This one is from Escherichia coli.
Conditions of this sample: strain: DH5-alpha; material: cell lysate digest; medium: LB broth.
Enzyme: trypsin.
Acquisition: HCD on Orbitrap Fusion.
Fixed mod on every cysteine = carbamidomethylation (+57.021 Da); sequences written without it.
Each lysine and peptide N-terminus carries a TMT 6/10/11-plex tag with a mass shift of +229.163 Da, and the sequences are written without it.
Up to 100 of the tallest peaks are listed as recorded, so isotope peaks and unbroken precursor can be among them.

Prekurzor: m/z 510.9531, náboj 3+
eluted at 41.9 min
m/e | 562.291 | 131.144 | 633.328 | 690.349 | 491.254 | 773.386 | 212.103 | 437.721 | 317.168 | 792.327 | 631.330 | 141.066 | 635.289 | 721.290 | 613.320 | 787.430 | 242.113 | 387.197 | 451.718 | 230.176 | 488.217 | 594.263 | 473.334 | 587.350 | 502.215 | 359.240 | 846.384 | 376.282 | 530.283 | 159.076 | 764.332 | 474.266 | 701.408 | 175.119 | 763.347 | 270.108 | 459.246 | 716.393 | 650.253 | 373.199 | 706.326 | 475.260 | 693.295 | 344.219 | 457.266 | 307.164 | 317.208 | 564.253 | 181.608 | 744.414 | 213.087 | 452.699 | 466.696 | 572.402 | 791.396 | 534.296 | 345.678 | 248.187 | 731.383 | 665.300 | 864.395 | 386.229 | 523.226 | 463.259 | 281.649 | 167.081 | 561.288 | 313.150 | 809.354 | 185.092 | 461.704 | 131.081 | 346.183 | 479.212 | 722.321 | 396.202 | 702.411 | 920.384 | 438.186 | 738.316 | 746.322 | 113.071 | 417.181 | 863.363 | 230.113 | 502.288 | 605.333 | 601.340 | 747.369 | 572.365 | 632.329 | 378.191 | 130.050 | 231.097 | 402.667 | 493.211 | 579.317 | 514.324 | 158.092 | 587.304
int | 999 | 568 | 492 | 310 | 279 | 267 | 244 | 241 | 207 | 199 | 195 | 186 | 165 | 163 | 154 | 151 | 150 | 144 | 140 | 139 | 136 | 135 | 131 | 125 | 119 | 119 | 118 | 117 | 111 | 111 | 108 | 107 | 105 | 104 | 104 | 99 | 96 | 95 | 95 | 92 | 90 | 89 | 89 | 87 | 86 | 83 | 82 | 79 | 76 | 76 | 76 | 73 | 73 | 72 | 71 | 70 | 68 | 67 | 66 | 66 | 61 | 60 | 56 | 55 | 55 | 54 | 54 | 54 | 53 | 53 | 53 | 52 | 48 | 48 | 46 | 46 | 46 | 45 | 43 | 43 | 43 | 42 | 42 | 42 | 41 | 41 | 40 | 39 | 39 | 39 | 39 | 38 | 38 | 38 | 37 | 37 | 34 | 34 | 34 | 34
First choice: DNATLAELDALR
Match confidence: 90%
Not ruled out: -
PTMs: only the fixed ones
Formula: C62[13C]4H112N17[15N]O23
Mass error: +8.0 ppm
Intensity explained: 16%
Backbone bonds with an ion: 7 of 11
Measured neutral mass: 1529.837 Da
Specificity: one end was not made by the enzyme
Order taken from the database: D1-T4, A10-L11
Fragment matches: 131.144: reporter, 631.330: b4, 613.320: b4-H2O, 787.430: y7, 587.350: y5, 359.240: y3, 474.266: y4, 175.119: y1, 716.393: y6, 744.414: b5, 632.329: b4 isotope, 158.092: y1-NH3